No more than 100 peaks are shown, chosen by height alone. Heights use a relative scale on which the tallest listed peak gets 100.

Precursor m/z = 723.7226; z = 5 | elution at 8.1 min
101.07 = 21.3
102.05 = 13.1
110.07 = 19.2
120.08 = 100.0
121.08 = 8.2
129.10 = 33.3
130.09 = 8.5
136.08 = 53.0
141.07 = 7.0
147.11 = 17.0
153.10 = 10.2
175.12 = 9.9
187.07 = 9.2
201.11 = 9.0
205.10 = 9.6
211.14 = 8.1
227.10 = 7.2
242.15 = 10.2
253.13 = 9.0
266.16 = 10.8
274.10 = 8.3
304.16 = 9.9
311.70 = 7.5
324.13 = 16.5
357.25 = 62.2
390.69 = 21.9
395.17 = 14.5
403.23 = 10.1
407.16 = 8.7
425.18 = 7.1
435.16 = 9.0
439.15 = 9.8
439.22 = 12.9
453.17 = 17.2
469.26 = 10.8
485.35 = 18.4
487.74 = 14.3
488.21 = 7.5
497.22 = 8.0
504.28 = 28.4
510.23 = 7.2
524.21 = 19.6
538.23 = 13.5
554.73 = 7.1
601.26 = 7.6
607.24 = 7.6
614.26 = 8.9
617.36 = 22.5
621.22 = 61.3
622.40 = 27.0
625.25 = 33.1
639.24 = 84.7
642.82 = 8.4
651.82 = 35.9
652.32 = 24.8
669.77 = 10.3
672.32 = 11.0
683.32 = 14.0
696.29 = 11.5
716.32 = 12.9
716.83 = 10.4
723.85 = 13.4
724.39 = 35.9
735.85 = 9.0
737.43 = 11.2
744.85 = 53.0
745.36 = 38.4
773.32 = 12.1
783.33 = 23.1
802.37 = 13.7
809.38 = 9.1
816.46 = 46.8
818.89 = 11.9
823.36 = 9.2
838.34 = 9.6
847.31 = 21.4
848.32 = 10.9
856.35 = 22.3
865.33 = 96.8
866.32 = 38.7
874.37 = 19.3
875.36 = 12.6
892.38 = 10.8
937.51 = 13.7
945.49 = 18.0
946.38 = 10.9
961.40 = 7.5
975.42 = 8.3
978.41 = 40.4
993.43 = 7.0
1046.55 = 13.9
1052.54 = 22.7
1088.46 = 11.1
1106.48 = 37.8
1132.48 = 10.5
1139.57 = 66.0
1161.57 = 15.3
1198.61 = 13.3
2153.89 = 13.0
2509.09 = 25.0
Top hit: EDAHADPEIQPMKEDDGTFGEYSDAEDHKPLK [high]
Calculated monoisotopic mass: 3613.5791 Da
Matched intensity: 62%
Neutral mass: 3613.577 Da
Order taken from the database: E1-H4, P7-E8, P11-F19, G20-E21, A25-E26, P30-L31
Identified fragments:
mz,ion
147.11,y1
357.25,y3
485.35,y4
622.40,y5
311.70,y5++
737.43,y6
937.51,y8
469.26,y8++
1052.54,y9
1139.57,y10
651.82,y11++
744.85,y13++
2509.09,y22
453.17,b4
524.21,b5
639.24,b6
865.33,b8
978.41,b9
1106.48,b10
129.10,y1-H2O
130.09,y1-NH3
642.82,y11-H2O++
735.85,y13-H2O++
809.38,y14-H2O++
435.16,b4-H2O
621.22,b6-H2O
847.31,b8-H2O
1088.46,b10-H2O
102.05,a1
425.18,a4
187.07,int. DA
205.10,int. FG
211.14,int. PL
227.10,int. PE
242.15,int. IQ
266.16,int. HK
274.10,int. DGT
324.13,int. DAH
395.17,int. DAHA
510.23,int. EDHK
101.07,Imm-Q
110.07,Imm-H
120.08,Imm-F
136.08,Imm-Y
121.08,Imm-F isotope
652.32,y11++ isotope
745.36,y13++ isotope

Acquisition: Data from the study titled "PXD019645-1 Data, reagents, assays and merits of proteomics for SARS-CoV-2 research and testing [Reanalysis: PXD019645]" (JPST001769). Proteins were cut into peptides with trypsin. The instrument was Orbitrap Fusion Lumos.